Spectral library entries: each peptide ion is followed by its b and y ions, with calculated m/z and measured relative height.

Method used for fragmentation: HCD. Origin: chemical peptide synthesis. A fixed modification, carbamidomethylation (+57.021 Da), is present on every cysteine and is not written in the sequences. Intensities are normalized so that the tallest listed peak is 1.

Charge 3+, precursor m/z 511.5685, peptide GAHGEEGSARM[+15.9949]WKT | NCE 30
120.07/0.28 y1
129.07/0.04 b2
248.16/0.13 y2
266.12/0.57 b3
323.15/0.12 b4
448.23/0.11 y7^2
452.19/0.13 b5
476.74/0.18 y8^2
541.26/0.12 y9^2
550.23/0.43 b11^2
581.23/0.13 b6
605.78/0.08 y10^2
634.29/1.00 y11^2
638.25/0.08 b7
643.27/0.73 b12^2
702.82/0.24 y12^2
707.32/0.16 b13^2
725.28/0.06 b8

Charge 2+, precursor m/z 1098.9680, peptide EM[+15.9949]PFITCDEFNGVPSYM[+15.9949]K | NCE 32
147.11/0.02 y1
277.09/0.18 b2
294.15/0.11 y2
457.21/0.11 y3
521.21/0.09 b4
544.24/0.05 y4
634.29/0.04 b5
641.30/1.00 y5
735.34/0.03 b6
740.36/0.03 y6
797.39/0.09 y7
895.37/0.02 b7
911.43/0.03 y8
960.93/0.02 y16^2
1058.50/0.03 y9
1187.54/0.02 y10
1302.57/0.02 y11
1462.60/0.03 y12
1563.65/0.06 y13
1676.73/0.02 y14
1920.85/0.01 y16

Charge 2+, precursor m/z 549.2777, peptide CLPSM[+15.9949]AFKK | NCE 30
147.11/0.15 y1
274.12/0.33 b2
275.21/0.02 y2
412.72/0.26 y7^2
422.28/0.02 y3
469.26/0.02 y8^2
727.38/0.06 y6
824.43/1.00 y7

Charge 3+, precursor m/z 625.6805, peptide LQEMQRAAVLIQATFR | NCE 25
175.12/0.06 y1
242.15/0.36 b2
368.21/0.06 y6^2
371.19/0.06 b3
423.24/0.06 y3
429.22/0.04 b7^2
464.74/0.23 b8^2
494.27/0.36 y4
514.27/0.47 b9^2
570.81/0.25 b10^2
622.33/0.71 y5
735.41/0.41 y6
752.92/0.21 y13^2
786.39/0.05 b6
817.45/1.00 y14^2
848.50/0.35 y7
881.48/0.19 y15^2
928.47/0.08 b8
947.57/0.06 y8
1027.54/0.30 b9
1140.62/0.26 b10

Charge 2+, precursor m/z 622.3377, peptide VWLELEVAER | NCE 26
175.12/0.04 y1
286.15/0.63 b2
304.16/0.03 y2
375.20/0.07 y3
399.24/0.11 b3
474.27/0.09 y4
479.76/0.03 y8^2
528.28/0.08 b4
572.80/0.09 y9^2
603.31/0.18 y5
641.37/0.03 b5
716.39/0.26 y6
770.41/0.02 b6
845.44/0.46 y7
869.48/0.01 b7
940.51/0.02 b8
958.52/1.00 y8
1144.60/0.04 y9

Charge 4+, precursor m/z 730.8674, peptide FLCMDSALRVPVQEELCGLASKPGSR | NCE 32
175.12/0.07 y1
261.16/0.52 b2
272.66/0.02 y5^2
316.18/0.03 y6^2
319.17/0.03 y3
351.70/0.13 y7^2
408.24/0.05 y8^2
416.23/1.00 y4
421.19/0.41 b3
436.75/0.15 y9^2
516.77/0.29 y10^2
544.32/0.19 y5
547.76/0.04 b9^2
573.31/0.17 y11^2
576.63/0.05 y16^3
597.29/0.02 b10^2
631.35/0.55 y6
637.83/0.10 y12^2
661.69/0.04 y18^3
695.35/0.03 b12^2
699.38/0.13 y19^3
702.39/0.73 y7
723.06/0.10 y20^3
752.07/0.36 y21^3
766.38/0.12 y14^2
790.41/0.51 y22^3
815.47/0.14 y8
815.91/0.07 y15^2
823.91/0.02 b14^2
834.09/0.51 y23^3
864.44/0.18 y16^2
872.49/0.67 y9
887.44/0.92 y24^3
888.43/0.62 b15^2
913.98/0.05 y17^2
925.13/0.07 y25^3
992.03/0.05 y18^2
1032.53/0.57 y10
1048.57/0.07 y19^2
1084.09/0.04 y20^2
1094.51/0.03 b9
1127.60/0.10 y21^2
1145.61/0.19 y11
1185.12/0.15 y22^2
1193.58/0.05 b10
1250.64/0.03 y23^2
1274.65/0.07 y12
1403.69/0.09 y13
1630.82/0.03 y15

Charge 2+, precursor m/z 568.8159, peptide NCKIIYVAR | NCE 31
175.12/0.09 y1
246.16/0.05 y2
275.08/0.39 b2
345.22/0.07 y3
403.18/0.10 b3
431.78/0.11 y7^2
508.29/0.37 y4
511.79/0.26 y8^2
516.26/0.19 b4
621.37/0.92 y5
629.34/0.04 b5
734.46/1.00 y6
792.41/0.01 b6
862.55/0.55 y7
891.48/0.01 b7
1022.58/0.02 y8

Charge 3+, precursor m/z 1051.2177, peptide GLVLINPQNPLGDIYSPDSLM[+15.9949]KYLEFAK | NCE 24
147.11/0.01 y1
171.11/0.08 b2
218.15/0.01 y2
270.18/0.79 b3
365.22/0.03 y3
383.27/1.00 b4
494.26/0.02 y4
496.35/0.55 b5
523.27/0.01 y8^2
607.34/0.01 y5
610.39/0.24 b6
623.33/0.01 y10^2
707.45/0.01 b7
729.37/0.03 y12^2
770.41/0.01 y6
772.89/0.04 y13^2
835.50/0.01 b8
854.42/0.03 y14^2
898.50/0.01 y7
910.96/0.02 y15^2
949.55/0.03 b9
968.47/0.01 y16^2
996.98/0.03 y17^2
1045.54/0.05 y8
1053.53/0.01 y18^2
1102.05/0.17 y19^2
1159.07/0.06 y20^2
1223.10/0.03 y21^2
1245.65/0.01 y10
1271.63/0.86 y22^2
1273.15/0.18 b23^2
1328.65/0.53 y23^2
1385.19/0.17 y24^2
1441.74/0.04 y25^2
1457.73/0.01 y12
1544.77/0.01 y13
1707.83/0.01 y14
1820.91/0.01 y15

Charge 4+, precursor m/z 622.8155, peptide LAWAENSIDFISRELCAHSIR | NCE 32
175.12/0.13 y1
185.13/0.39 b2
371.21/0.15 b3
375.24/0.04 y3
428.73/0.03 y7^2
442.24/0.10 b4
496.93/0.11 y12^3
512.29/0.07 y4
535.27/0.10 y13^3
571.30/0.07 y9^2
583.33/0.16 y5
614.81/0.26 y10^2
639.99/0.22 y16^3
671.36/0.20 y11^2
683.01/0.23 y17^3
706.68/0.23 y18^3
743.36/0.10 y6
744.89/0.41 y12^2
768.71/0.15 y19^3
802.40/1.00 y13^2
858.95/0.33 y14^2
902.46/0.34 y15^2
959.48/0.36 y16^2
1024.00/0.39 y17^2
1059.52/0.32 y18^2

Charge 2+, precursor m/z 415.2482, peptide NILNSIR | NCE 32
175.12/0.12 y1
228.13/0.14 b2
288.20/0.03 y2
341.22/0.02 b3
375.24/0.06 y3
489.28/0.33 y4
602.36/1.00 y5
715.45/0.05 y6

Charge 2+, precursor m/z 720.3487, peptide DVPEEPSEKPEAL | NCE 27
132.10/0.01 y1
203.14/0.01 y2
215.10/0.02 b2
429.23/0.04 y4
435.73/0.01 y8^2
441.20/0.01 b4
500.25/0.01 y9^2
557.33/0.02 y5
570.24/0.02 b5
613.30/1.00 y11^2
662.84/0.01 y12^2
686.37/0.01 y6
773.40/0.02 y7
870.46/0.32 y8
999.50/0.06 y9
1128.54/0.03 y10
1225.59/0.06 y11
1237.56/0.01 b11

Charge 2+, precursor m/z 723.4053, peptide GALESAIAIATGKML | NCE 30
132.10/0.57 y1
242.15/0.59 b3
263.14/0.48 y2
371.19/0.31 b4
391.24/0.15 y3
448.26/0.51 y4
529.26/0.39 b6
549.31/0.63 y5
620.34/0.83 y6
642.35/0.30 b7
694.89/0.44 y14^2
713.38/0.35 b8
733.43/0.34 y7
804.46/1.00 y8
826.47/0.26 b9
917.55/0.58 y9
988.59/0.33 y10
1075.62/0.48 y11
1204.66/0.38 y12